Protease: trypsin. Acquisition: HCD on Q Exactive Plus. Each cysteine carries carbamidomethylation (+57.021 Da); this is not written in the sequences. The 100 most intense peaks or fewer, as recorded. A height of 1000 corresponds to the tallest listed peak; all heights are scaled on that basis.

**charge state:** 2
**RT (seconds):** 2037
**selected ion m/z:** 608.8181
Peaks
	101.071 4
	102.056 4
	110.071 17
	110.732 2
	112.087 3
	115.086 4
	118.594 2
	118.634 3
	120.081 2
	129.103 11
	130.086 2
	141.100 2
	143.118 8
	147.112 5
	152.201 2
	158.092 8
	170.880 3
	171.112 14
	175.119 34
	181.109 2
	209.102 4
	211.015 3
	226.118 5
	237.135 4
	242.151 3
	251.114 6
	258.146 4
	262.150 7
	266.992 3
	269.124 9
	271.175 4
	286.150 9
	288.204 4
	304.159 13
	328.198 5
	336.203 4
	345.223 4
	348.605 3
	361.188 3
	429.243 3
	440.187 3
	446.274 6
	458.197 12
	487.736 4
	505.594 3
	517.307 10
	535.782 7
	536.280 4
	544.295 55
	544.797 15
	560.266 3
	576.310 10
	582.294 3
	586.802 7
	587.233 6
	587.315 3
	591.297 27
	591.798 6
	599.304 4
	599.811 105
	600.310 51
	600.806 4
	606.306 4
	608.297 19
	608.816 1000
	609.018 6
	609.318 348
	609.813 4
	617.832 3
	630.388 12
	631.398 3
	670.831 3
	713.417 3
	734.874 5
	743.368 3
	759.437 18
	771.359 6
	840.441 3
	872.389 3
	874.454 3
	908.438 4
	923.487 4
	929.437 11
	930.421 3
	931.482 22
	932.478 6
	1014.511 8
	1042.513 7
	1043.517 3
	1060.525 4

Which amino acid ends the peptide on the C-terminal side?
Residue: arginine (R).

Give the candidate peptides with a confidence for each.
ERGDELATGIR [almost certain]

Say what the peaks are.
- a1, 102.06
- R-NH3 immonium, 112.09
- internal GI-CO, 143.12
- y1-NH3, 158.09
- internal GI, 171.11
- y1, 175.12
- b2-NH3, 269.12
- y2-NH3, 271.18
- b2, 286.15
- y2, 288.20
- y3-NH3, 328.20
- y3, 345.22
- y4-NH3, 429.24
- b4-H2O, 440.19
- y4, 446.27
- b4, 458.20
- y5, 517.31
- y10-NH3++, 535.78
- y10-NH3++ iso1, 536.28
- y10++, 544.30
- y10++ iso1, 544.80
- b5, 587.23
- precursor-H2O++, 599.81
- precursor-H2O++ iso1, 600.31
- precursor-H2O++ iso2, 600.81
- precursor++, 608.82
- precursor++ iso1, 609.32
- y6, 630.39
- a7, 743.37
- y7, 759.44
- b7, 771.36
- y8, 874.45
- b9, 929.44
- y9, 931.48
- y9 iso1, 932.48
- a10, 1014.51
- b10, 1042.51
- b10 iso1, 1043.52

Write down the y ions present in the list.
y1, y2, y3, y4, y5, y6, y7, y8, y9 and y10.

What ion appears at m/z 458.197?
The ion b4 accounts for m/z 458.197: the first 4 residues (ERGD), charge 1+.

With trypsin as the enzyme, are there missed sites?
Yes, 1; the enzyme did not cut after R2.